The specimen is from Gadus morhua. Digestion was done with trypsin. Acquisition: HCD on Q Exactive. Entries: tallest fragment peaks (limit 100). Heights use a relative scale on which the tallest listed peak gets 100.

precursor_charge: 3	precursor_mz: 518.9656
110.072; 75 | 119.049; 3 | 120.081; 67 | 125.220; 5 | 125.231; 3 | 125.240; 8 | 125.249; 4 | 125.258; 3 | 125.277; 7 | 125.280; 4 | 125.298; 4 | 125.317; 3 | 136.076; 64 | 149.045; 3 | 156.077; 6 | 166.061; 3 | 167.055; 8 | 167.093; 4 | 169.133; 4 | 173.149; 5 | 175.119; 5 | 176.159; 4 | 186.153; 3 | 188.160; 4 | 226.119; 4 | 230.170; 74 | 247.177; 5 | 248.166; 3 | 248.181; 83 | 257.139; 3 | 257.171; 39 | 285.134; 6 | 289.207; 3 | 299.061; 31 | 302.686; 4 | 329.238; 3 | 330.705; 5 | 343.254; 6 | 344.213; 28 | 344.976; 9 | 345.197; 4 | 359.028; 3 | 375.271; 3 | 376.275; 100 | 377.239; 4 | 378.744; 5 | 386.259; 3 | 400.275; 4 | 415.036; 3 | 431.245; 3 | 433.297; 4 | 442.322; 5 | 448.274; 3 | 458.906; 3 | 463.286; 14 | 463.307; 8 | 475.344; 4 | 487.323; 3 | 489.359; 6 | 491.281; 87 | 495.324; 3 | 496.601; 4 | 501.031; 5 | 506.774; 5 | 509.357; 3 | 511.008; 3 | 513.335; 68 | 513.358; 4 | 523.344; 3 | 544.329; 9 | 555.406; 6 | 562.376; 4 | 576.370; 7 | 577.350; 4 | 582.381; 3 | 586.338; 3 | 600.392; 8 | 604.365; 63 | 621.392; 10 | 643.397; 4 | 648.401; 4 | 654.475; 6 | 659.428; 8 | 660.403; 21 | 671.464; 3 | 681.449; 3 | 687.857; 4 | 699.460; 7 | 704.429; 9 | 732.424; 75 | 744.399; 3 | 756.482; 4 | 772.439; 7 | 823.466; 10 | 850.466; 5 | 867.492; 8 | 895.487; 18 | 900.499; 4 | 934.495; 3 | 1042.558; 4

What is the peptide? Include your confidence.
* [TMT6plex]-NFLQYFHK[TMT6plex] (99%)

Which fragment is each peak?
immonium H at 110.072, immonium F at 120.081, immonium Y at 136.076, whole tag at 230.170, internal-FH-CO at 257.139, y2++ at 257.171, internal-FH at 285.134, y3++ at 330.705, b1 at 344.213, y1 at 376.275, a2 at 463.286, b2 at 491.281, y2-H2O at 495.324, y2 at 513.335, a3 at 576.370, b3 at 604.365, y3 at 660.403, a4 at 704.429, b4 at 732.424, y4 at 823.466, a5 at 867.492, b5 at 895.487, y5-NH3 at 934.495, b6 at 1042.558

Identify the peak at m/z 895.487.
What appears at m/z 895.487 is b5, namely the first 5 residues (NFLQY), charge 1+.

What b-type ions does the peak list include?
b1, b2, b3, b4, b5 and b6.